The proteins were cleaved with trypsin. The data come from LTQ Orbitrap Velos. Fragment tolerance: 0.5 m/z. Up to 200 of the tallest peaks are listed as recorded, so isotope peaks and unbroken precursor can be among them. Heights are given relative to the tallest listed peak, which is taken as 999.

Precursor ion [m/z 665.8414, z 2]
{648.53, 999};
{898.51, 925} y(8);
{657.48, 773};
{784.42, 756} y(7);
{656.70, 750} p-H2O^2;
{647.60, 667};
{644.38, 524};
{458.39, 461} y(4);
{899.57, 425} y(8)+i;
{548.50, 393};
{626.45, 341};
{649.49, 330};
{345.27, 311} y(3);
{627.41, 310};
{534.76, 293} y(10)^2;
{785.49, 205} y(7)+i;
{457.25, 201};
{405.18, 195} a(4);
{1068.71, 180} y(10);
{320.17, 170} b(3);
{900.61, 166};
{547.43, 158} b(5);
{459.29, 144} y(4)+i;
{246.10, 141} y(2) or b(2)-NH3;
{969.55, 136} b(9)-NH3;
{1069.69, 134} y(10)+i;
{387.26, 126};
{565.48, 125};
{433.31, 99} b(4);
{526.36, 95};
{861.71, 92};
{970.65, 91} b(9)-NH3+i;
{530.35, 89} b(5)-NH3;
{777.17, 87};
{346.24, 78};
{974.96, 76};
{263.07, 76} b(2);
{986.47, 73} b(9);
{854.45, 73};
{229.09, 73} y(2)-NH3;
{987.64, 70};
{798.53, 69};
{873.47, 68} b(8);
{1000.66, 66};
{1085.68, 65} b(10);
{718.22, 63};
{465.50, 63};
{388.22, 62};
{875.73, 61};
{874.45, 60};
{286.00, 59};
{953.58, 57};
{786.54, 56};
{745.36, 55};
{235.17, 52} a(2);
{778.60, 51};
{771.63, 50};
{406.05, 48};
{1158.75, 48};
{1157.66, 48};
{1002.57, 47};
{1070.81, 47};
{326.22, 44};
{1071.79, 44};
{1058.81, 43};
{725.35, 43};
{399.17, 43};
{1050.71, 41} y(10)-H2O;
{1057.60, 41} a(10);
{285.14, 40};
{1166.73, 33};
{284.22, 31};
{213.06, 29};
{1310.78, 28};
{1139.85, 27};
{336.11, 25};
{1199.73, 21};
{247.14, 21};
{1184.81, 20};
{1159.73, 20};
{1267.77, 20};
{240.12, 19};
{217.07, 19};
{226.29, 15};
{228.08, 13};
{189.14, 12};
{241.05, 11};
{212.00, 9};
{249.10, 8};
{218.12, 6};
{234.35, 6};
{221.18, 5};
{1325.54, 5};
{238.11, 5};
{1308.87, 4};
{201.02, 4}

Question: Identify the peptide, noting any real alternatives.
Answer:
* FDGLNNPDIVAR (99%)

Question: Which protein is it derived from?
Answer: chitinase (A9PH35, Populus trichocarpa), residues 194 to 205 (shared; other genes: 4).

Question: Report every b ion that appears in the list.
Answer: b2, b3, b4, b5, b8, b9 and b10.